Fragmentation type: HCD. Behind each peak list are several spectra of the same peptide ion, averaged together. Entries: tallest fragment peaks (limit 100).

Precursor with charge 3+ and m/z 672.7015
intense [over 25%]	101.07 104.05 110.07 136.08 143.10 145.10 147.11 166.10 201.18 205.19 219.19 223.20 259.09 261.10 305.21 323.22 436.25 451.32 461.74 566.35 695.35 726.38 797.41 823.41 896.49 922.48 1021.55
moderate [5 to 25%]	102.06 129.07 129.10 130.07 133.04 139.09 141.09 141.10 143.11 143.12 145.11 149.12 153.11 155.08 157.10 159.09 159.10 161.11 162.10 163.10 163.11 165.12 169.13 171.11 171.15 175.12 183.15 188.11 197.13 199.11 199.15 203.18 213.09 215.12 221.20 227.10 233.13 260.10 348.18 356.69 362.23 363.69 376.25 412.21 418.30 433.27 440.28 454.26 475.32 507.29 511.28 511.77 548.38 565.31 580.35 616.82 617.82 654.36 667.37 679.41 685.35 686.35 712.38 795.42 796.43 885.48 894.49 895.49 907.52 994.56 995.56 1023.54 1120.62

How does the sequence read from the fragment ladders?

The precursor sits at m/z 672.7015 with charge 3+, so the neutral mass is 2015.083 Da.

Beginning at water plus a proton (19.018), read the y ions from the C-terminus:
y1 451.32: +432.30 = K(+304.21)
y2 566.35: +115.03 = D
y? 726.38: +160.03 = a gap, perhaps C + G
y? 797.41: +71.03 = A
y? 896.49: +99.08 = V
y? 995.56: +99.07 = V
Difference between MH+ and the last y ion: 1020.53 = a gap of unknown composition

The b-ion series, read from the N-terminus, with a start of 1.007 (one proton):
b1 436.25: +435.24 = M with the terminal +304.21
b2 507.29: +71.04 = A
b4 695.35: +188.06 = a gap, perhaps G + M, or S + T
b5 823.41: +128.06 = Q
b6 922.48: +99.07 = V
b7 1021.55: +99.07 = V
b8 1120.62: +99.07 = V

The steps fix (itraq8)-MA<gap 188.06>QVVVVA<gap 160.03>DK(itraq8), where a mass stands for residues that they leave open.

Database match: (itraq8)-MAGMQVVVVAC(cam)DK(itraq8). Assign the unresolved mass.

GM accounts for the 188.06 gap (calc. 188.062).
C(cam) accounts for the 160.03 gap (calc. 160.031).
Total: 2015.083 Da calculated, 2015.083 Da from the precursor.

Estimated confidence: 99%
Peak identities: y1+ +K(itraq8) (451.32) | y2+ +D (566.35) | y3+ +C(cam) (726.38) | y3++ (363.69) | y4+ +A (797.41) | y5+ +V (896.49) | y6+ +V (995.56) | b1+ +(itraq8)-M (436.25) | b2+ +A (507.29) | b4+ +GM (695.35) | b5+ +Q (823.41) | b6+ +V (922.48) | b7+ +V (1021.55) | b8+ +V (1120.62) | a4+ (667.37) | a5+ (795.42) | a6+ (894.49) | int(AGM) (260.10) | imm Q (101.07) | imm M (104.05) | imm C(cam) (133.04) | cleaved tag (305.21)